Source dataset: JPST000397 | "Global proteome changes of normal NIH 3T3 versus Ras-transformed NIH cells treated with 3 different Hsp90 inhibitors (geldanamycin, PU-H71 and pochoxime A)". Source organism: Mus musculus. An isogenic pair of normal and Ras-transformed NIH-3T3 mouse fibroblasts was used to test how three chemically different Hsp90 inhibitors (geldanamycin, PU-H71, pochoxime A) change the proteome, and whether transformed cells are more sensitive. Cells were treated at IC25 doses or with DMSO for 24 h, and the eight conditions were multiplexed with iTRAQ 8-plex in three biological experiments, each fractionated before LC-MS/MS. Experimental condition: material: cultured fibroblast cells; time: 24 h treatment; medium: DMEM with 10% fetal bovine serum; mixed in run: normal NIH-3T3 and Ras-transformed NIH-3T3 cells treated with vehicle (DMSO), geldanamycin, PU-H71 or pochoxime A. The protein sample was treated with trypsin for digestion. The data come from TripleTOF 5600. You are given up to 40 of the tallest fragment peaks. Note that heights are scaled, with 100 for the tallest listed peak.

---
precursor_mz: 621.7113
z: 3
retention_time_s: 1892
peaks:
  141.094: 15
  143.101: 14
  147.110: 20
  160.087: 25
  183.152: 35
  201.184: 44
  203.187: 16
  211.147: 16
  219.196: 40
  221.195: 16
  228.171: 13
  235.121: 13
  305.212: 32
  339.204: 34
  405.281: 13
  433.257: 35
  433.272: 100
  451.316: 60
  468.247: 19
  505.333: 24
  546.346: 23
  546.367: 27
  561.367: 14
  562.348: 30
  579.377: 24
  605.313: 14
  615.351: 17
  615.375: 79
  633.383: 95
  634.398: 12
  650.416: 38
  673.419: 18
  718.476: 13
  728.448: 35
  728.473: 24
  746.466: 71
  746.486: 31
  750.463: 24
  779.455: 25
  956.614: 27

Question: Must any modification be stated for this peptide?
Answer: Yes, namely an iTRAQ 8-plex tag on the N-terminus and an iTRAQ 8-plex tag on K11.

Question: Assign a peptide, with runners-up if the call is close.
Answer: [+304.2054]-QLSLPLQEAQK[+304.2054]
How sure: firm

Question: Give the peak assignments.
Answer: 451.316 [y1], 579.377 [y2], 650.416 [y3], 779.455 [y4], 433.272 [b1], 546.346 [b2], 633.383 [b3], 746.466 [b4], 956.614 [b6], 561.367 [y2-18], 562.348 [y2-17], 615.375 [b3-18], 728.473 [b4-18], 405.281 [a1], 718.476 [a4], 339.204 [int(PLQ)], 468.247 [int(PLQE)], 305.212 [whole tag]

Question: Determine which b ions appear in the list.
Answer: b1, b2, b3, b4 and b6.

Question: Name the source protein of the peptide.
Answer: AP-2 complex subunit alpha-1 (Ap2a1, P17426), residues 881 to 891.

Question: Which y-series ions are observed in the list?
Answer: y1, y2, y3 and y4.